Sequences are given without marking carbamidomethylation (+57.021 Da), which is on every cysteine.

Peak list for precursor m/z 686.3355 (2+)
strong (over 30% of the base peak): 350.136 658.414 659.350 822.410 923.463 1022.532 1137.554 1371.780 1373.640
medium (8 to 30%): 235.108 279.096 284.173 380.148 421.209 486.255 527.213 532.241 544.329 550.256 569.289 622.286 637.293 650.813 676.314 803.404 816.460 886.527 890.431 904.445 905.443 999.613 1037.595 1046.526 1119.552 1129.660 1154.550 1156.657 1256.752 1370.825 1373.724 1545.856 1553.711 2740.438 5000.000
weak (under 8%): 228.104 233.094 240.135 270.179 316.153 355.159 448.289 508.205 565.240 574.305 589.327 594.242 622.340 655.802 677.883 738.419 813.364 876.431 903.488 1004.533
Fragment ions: y2 +HK = 284.173, y4 +FI = 544.329, y5 +D = 659.350, y6 +Y = 822.410, y7 +T = 923.463, y8 +V = 1022.532, y9 +D = 1137.554, y9^2+ = 569.289, y10^2+ +Y = 650.813, b2 +AY = 235.108, b3 +D = 350.136, b5 +VT = 550.256, y7-H2O = 905.443, y8-H2O = 1004.533, y9-H2O = 1119.552, b5-H2O = 532.241, YD internal = 279.096, DVT internal = 316.153, TYD internal = 380.148, TYDF internal = 527.213
Best hit: AYDVTYDFIHK, probability 99%
Modified residues: none; Chemical formula: C65H90N14O19; Precursor mass error: +4.2 ppm; Share of listed intensity explained: 48%; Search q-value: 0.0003; Neutral mass: 1370.656 Da; Order not fixed by the main ion series: F8-I9, H10-K11

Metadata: The material is from Adineta vaga. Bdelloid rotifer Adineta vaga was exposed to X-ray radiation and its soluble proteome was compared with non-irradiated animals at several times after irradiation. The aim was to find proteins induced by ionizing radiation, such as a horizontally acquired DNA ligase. Sample details: material: whole animal soluble protein extract. The enzyme used for digestion was trypsin. Data were collected on timsTOF Pro.